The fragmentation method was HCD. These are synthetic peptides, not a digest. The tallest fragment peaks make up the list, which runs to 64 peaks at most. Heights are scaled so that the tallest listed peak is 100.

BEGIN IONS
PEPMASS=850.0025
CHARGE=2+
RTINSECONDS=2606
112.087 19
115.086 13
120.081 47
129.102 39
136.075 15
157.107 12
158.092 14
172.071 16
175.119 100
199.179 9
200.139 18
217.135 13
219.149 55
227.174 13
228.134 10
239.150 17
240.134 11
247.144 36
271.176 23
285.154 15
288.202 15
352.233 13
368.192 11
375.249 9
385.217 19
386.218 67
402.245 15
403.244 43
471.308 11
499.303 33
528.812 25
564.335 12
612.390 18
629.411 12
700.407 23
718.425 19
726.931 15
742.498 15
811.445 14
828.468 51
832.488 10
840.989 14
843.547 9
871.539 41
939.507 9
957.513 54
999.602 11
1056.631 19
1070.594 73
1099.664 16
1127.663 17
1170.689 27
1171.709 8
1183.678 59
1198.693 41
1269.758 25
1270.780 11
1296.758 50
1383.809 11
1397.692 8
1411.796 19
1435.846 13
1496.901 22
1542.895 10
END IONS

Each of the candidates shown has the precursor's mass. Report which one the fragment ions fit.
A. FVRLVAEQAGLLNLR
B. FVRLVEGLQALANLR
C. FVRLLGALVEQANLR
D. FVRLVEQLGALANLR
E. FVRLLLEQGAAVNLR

It's E: FVRLLLEQGAAVNLR.

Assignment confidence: 99%
Marked peaks: 112.087: imm R-NH3, 120.081: imm F, 157.107: y1-H2O, 158.092: y1-NH3, 175.119: y1, 199.179: int. LL-CO, 200.139: int. NL-CO, 219.149: a2, 227.174: int. LL, 228.134: int. NL, 247.144: b2, 271.176: y2-NH3, 285.154: int. AVN, 288.202: y2, 375.249: a3, 385.217: y3-NH3, 386.218: b3-NH3, 402.245: y3, 403.244: b3, 499.303: b4-NH3, 528.812: b9^2+, 564.335: b10^2+, 612.390: b5-NH3, 629.411: b5, 700.407: y7, 718.425: y13-NH3^2+, 726.931: y13^2+, 742.498: b6, 811.445: y8-NH3, 828.468: y8, 840.989: p-H2O^2+, 843.547: a7, 871.539: b7, 939.507: y9-H2O, 957.513: y9, 999.602: b8, 1056.631: b9, 1070.594: y10, 1099.664: a10, 1127.663: b10, 1183.678: y11, 1198.693: b11, 1296.758: y12, 1383.809: a13, 1411.796: b13, 1435.846: y13-NH3